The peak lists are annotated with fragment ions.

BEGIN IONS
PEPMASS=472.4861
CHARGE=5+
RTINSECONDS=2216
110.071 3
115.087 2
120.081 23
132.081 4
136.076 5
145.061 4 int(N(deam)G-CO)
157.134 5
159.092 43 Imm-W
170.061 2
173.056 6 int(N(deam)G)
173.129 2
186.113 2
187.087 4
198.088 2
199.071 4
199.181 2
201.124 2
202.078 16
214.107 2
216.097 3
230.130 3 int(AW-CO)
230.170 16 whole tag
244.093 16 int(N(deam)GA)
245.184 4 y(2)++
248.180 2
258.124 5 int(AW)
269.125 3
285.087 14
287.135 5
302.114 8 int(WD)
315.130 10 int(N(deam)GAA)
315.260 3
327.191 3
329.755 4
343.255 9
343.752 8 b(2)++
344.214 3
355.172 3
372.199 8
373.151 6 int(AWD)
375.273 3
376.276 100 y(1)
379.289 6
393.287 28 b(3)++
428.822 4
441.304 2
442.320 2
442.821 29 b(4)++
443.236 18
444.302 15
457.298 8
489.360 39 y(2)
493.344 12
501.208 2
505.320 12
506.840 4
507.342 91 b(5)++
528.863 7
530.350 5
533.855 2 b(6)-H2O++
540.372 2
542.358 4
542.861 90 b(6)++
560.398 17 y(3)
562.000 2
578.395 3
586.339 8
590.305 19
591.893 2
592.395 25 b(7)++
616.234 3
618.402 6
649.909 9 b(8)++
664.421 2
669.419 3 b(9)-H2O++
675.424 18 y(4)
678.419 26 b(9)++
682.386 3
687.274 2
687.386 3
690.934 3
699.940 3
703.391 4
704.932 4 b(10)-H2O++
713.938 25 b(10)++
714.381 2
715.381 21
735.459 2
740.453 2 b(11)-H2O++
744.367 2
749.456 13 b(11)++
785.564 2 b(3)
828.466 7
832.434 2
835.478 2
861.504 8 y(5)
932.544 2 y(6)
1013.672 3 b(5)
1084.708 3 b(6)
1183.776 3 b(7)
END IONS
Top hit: (tmt)-K(tmt)VVVEAVN(deam)GAAWDALK(tmt), 0.99
Modifications: a TMT 6/10/11-plex tag on the N-terminus, a TMT 6/10/11-plex tag on K1, deamidation on N8 and a TMT 6/10/11-plex tag on K16; Theoretical neutral mass: 2357.3927 Da; Precursor mass error: +0.6 ppm

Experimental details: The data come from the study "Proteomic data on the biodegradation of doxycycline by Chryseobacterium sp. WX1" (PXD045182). This one is from Chryseobacterium sp. P567. The sample: strain: WX1; material: cells; time: 24 h; medium: doxycycline degradation medium. Enzyme used for proteolysis: trypsin. Setup: Orbitrap Exploris 480, HCD.